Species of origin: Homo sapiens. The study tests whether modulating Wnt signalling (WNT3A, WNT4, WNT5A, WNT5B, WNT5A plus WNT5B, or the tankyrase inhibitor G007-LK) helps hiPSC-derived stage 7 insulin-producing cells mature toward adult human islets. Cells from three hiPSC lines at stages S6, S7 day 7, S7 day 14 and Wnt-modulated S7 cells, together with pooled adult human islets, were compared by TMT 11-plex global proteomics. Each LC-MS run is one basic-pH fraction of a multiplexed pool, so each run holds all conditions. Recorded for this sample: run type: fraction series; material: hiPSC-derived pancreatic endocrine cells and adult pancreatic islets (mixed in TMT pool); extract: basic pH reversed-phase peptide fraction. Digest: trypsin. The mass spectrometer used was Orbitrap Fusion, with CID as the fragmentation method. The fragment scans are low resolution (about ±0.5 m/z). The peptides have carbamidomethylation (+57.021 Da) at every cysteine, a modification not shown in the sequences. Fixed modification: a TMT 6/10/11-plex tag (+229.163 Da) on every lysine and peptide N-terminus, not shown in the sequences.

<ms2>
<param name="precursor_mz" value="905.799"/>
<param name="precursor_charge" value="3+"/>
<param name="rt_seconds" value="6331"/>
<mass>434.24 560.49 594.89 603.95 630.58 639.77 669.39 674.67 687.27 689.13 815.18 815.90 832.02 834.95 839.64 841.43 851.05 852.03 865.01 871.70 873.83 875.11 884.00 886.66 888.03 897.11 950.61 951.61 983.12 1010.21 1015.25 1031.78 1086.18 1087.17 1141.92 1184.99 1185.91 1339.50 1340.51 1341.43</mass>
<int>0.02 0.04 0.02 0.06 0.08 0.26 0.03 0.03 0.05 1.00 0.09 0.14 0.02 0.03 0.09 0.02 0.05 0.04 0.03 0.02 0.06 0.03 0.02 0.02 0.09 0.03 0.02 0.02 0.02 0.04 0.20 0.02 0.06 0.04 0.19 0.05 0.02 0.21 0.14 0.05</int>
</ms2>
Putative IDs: {"RIADYEAASAVPGVAAEQPGVSPSGS": "90%"}
Chemical formula: C114[13C]4H188N31[15N]O41 | Calculated mass: 2714.3714 Da | Backbone bonds with an ion: 8 of 25 | Source protein: Mitochondrial import inner membrane translocase subunit Tim10 B (TIMM10B, Q9Y5J6) | Taxon: Homo sapiens | Order not fixed by the main ion series: R1-A10, P12-V14, A16-E17, P19-V21, P23-S26
Peak annotations: 687.27 = y8; 815.18 = y9; 1015.25 = y11; 1086.18 = y12; 1339.50 = y15; 639.77 = b10^2; 689.13 = b11^2; 815.90 = b14^2; 851.05 = b15^2; 1141.92 = b21^2; 1184.99 = b22^2; 1087.17 = y12+i; 1340.51 = y15+i